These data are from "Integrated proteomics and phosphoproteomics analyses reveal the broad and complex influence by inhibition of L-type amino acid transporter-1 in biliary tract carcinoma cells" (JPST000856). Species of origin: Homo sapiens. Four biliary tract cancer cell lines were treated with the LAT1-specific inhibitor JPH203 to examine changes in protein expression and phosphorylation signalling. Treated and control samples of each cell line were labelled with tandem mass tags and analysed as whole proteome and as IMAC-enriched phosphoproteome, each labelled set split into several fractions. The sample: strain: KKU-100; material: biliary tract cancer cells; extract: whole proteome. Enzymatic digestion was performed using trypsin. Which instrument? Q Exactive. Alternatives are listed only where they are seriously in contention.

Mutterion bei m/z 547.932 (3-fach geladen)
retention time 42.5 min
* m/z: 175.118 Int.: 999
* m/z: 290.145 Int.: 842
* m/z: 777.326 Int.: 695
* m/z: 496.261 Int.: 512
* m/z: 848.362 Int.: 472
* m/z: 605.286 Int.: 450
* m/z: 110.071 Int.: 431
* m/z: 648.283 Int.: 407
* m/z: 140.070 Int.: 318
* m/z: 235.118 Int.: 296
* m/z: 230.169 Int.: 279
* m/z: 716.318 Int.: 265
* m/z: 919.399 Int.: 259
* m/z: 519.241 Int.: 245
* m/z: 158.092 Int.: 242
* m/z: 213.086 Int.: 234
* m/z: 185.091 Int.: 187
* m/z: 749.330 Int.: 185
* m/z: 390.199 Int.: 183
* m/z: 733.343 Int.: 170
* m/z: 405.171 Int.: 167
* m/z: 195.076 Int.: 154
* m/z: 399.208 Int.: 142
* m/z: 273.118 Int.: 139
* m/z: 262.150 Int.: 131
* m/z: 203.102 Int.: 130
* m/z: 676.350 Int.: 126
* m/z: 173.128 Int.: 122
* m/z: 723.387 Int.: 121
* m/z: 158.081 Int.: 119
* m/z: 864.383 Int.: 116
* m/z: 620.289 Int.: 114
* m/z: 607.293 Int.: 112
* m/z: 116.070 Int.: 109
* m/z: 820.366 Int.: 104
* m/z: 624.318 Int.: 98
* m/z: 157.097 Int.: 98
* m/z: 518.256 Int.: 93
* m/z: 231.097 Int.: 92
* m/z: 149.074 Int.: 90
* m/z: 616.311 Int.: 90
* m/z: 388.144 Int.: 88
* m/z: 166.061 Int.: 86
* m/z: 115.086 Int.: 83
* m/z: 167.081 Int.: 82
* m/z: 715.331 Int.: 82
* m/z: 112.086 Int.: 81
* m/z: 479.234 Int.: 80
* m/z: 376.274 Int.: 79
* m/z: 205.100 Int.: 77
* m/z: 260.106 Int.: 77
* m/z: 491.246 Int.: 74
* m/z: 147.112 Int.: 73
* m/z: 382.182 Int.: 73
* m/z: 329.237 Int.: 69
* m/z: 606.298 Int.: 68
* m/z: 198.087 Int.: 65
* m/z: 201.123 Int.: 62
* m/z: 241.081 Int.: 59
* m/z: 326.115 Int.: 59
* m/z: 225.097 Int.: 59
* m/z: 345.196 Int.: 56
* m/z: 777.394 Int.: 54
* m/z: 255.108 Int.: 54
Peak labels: y1 +R (175.118), y2 +S (262.150), y3 +H (399.208), y4 +P (496.261), y5 +Q (624.318), y6 +V (723.387), b1 +[TMT6plex]-C[Carbamidomethyl] (390.199), b2 +E (519.241), b3 +E (648.283), b4 +E (777.326), b5 +A (848.362), b6 +A (919.399), y1-NH3 (158.092), y3-NH3 (382.182), y4-NH3 (479.234), y5-NH3 (607.293), y7-NH3 (777.394), a2 (491.246), a3 (620.289), a4 (749.330), a5 (820.366), HS internal (225.097), PH internal (235.118), imm H (110.071), imm R-NH3 (112.086), tag ion (230.169)
Candidate sequences:
1. [TMT6plex]-C[Carbamidomethyl]EEEAAVQPHSR [very high]
Mods: a TMT 6/10/11-plex tag on the N-terminus and carbamidomethylation on C1; Chemical formula: C64[13C]4H109N20[15N]O24S; Calculated mass: 1640.7780 Da; Share of listed intensity explained: 55%; Bond coverage: 11 of 11; Source protein: LIM and calponin homology domains-containing protein 1 (LIMCH1, Q9UPQ0); Taxon: Homo sapiens; Residues whose order the peaks leave open: none